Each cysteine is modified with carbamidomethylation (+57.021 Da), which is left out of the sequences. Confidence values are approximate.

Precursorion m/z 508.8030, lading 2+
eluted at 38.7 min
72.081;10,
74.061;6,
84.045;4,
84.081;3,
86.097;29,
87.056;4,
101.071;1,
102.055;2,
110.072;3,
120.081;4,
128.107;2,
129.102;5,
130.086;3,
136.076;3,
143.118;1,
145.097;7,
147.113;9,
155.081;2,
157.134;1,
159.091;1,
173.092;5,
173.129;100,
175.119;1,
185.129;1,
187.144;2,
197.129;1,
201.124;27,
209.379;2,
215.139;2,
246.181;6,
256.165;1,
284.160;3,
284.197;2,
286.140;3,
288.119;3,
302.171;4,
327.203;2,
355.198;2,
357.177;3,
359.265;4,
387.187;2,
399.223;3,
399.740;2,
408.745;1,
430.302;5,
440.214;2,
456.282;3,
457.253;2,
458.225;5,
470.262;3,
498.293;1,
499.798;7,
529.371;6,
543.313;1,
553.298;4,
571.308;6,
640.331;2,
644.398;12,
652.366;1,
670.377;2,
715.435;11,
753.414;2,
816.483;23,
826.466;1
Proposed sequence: SLTADVALVK
Posterior probability: 99%
Other possibilities: -
Modified residues: none; Theoretical neutral mass: 1015.5914 Da; Error: +0.1 ppm; Share of listed intensity explained: 85%; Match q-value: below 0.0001; From protein: CoA transferase subunit A (H16_A1331, Q0KC00); Location: 147-156; Organism: Cupriavidus necator
Labelled peaks:
72.081;10 (imm(V)),
74.061;6 (imm(T)),
84.045;4 (unknown),
84.081;3 (imm(K-NH3)),
86.097;29 (imm(L/I)),
87.056;4 (unknown),
101.071;1 (unknown),
102.055;2 (unknown),
110.072;3 (unknown),
120.081;4 (unknown),
128.107;2 (unknown),
129.102;5 (y1-H2O),
130.086;3 (y1-NH3),
136.076;3 (unknown),
143.118;1 (unknown),
145.097;7 (int(TA-CO)),
147.113;9 (y1),
155.081;2 (int(TA-H2O)),
157.134;1 (int(AL-CO)),
159.091;1 (unknown),
173.092;5 (int(TA)),
173.129;100 (a2),
175.119;1 (unknown),
185.129;1 (int(AL)),
187.144;2 (int(LT-CO)),
197.129;1 (int(LT-H2O)),
201.124;27 (b2),
209.379;2 (unknown),
215.139;2 (int(LT)),
246.181;6 (y2),
256.165;1 (unknown),
284.160;3 (b3-H2O),
284.197;2 (int(VAL)),
286.140;3 (int(ADV)),
288.119;3 (int(TAD)),
302.171;4 (b3),
327.203;2 (unknown),
355.198;2 (b4-H2O),
357.177;3 (int(ADVA)),
359.265;4 (y3),
387.187;2 (int(TADV)),
399.223;3 (int(DVAL)),
399.740;2 (y8-H2O++),
408.745;1 (y8++),
430.302;5 (y4),
440.214;2 (unknown),
456.282;3 (y9-H2O++),
457.253;2 (unknown),
458.225;5 (unknown),
470.262;3 (unknown),
498.293;1 (unknown),
499.798;7 (p-H2O++),
529.371;6 (y5),
543.313;1 (unknown),
553.298;4 (unknown),
571.308;6 (unknown),
640.331;2 (b7-H2O),
644.398;12 (y6),
652.366;1 (unknown),
670.377;2 (unknown),
715.435;11 (y7),
753.414;2 (b8-H2O),
816.483;23 (y8),
826.466;1 (unknown)

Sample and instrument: The specimen is from Cupriavidus necator H16. Conditions of this sample: strain: H16 (DSM 428); genome: GCA_000009285.2; material: whole cells; setting: chemostat steady state; medium: minimal medium, ammonium limitation (fructose carbon source); dilution rate: 0.20 per hour. The peptides result from digestion with trypsin. Instrument and fragmentation method: Q Exactive HF, HCD.